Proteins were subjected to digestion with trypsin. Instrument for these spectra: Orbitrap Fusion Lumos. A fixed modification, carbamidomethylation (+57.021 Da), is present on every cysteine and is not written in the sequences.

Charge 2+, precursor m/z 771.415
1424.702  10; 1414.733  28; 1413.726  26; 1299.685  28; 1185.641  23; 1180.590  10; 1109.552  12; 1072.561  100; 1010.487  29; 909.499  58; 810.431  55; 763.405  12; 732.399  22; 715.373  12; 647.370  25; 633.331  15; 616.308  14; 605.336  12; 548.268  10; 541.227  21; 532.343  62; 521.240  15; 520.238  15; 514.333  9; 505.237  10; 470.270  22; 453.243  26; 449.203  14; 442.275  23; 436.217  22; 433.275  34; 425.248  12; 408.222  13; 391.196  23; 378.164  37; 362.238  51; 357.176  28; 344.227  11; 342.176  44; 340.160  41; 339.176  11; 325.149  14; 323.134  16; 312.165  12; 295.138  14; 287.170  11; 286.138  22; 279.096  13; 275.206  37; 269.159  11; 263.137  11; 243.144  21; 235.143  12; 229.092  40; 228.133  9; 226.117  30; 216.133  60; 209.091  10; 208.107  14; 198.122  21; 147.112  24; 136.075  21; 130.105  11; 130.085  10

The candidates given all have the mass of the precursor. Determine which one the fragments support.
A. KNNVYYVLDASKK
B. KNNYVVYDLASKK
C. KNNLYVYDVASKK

C = KNNLYVYDVASKK. Matching b and y ions: 10 for A, 10 for B and 19 for C.

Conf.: 99%
Identified fragments:
130.09 → y_1-NH3
136.08 → immonium Y
147.11 → y_1
198.12 → int(SK-H2O)
216.13 → int(SK)
226.12 → b_2-NH3
228.13 → int(NL)
229.09 → int(NN)
235.14 → int(YV-CO)
243.14 → b_2
263.14 → int(YV)
269.16 → int(ASK-H2O)
275.21 → y_2
279.10 → int(YD)
286.14 → int(DVA)
287.17 → int(ASK)
339.18 → b_3-H2O
340.16 → b_3-NH3
342.18 → int(NNL)
344.23 → y_3-H2O
362.24 → y_3
378.16 → int(VYD)
391.20 → int(NLY)
433.28 → y_4
442.28 → a_4
449.20 → int(YDVA)
453.24 → b_4-NH3
470.27 → b_4
505.24 → int(NNLY)
514.33 → y_5-H2O
532.34 → y_5
541.23 → int(YVYD)
605.34 → a_5
616.31 → b_5-NH3
633.33 → b_5
647.37 → y_6
715.37 → b_6-NH3
732.40 → b_6
810.43 → y_7
909.50 → y_8
1010.49 → b_8
1072.56 → y_9
1109.55 → b_9
1180.59 → b_10
1185.64 → y_10
1299.69 → y_11
1413.73 → y_12
1414.73 → y_12 iso1